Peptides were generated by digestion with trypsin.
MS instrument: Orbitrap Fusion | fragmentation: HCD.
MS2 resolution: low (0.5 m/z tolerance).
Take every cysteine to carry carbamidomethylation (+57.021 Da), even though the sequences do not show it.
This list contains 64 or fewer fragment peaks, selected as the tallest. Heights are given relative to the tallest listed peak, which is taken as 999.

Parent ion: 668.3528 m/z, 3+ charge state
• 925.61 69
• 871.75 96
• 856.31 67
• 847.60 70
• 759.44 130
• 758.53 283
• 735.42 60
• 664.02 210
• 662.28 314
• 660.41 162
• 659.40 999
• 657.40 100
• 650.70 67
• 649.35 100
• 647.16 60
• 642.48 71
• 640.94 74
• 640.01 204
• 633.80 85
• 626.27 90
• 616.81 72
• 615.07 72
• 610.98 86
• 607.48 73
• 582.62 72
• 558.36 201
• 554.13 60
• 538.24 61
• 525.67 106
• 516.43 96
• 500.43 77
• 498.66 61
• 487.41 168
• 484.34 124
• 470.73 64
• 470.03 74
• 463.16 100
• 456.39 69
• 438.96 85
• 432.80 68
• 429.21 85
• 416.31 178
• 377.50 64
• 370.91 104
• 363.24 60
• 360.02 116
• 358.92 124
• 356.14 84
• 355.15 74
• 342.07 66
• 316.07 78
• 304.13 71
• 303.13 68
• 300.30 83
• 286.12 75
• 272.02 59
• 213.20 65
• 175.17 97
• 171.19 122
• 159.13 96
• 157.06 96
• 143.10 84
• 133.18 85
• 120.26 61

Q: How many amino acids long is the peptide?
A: 17 residues.

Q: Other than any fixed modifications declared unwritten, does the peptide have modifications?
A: Yes, the peptide bears oxidation on M9.

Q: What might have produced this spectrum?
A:
1. VAEALWWEM(ox)LVTAAIQR: very strong, 99%

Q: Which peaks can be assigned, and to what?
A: 157.06 is y1-H2O+ | 159.13 is immonium W | 171.19 is b2+ | 175.17 is y1+ | 300.30 is b3+ | 303.13 is y2+ | 416.31 is y3+ | 484.34 is b5+ | 487.41 is y4+ | 558.36 is y5+ | 659.40 is y6+ | 660.41 is y6+ isotope | 662.28 is precursor-H2O+++ | 664.02 is b11-H2O++ | 758.53 is y7+ | 759.44 is y7+ isotope

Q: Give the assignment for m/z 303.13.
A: m/z 303.13: y2+, the last 2 residues (QR), charge 1+.